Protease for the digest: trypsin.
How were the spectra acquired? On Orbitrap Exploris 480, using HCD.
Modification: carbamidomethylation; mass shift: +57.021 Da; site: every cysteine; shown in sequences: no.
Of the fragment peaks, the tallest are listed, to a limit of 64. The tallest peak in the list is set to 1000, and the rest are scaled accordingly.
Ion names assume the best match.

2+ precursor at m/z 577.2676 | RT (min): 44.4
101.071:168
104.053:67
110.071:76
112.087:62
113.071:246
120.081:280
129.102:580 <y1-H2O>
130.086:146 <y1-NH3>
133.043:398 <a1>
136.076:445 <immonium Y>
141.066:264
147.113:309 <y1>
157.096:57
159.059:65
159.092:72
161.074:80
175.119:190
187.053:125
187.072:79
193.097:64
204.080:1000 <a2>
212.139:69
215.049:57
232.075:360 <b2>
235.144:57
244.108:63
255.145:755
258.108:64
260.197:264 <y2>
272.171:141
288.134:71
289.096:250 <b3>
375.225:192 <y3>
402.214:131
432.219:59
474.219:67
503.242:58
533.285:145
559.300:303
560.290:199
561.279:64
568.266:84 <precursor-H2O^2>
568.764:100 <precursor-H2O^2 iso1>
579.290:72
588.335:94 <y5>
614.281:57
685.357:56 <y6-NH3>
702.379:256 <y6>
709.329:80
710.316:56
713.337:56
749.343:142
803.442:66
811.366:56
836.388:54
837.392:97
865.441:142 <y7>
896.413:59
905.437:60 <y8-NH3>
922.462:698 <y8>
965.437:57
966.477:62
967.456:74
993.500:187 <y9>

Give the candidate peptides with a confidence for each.
CAGYNNVDLK
Assignment confidence: 99%

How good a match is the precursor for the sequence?
With a calculated m/z of 577.2690, the error comes to -2.3 ppm.

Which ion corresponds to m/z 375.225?
Identity of m/z 375.225: y3 - the last 3 residues (DLK), charge 1+.

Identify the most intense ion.
The identity of the m/z 204.080 peak is a2: the first 2 residues (CA), charge 1+, minus CO.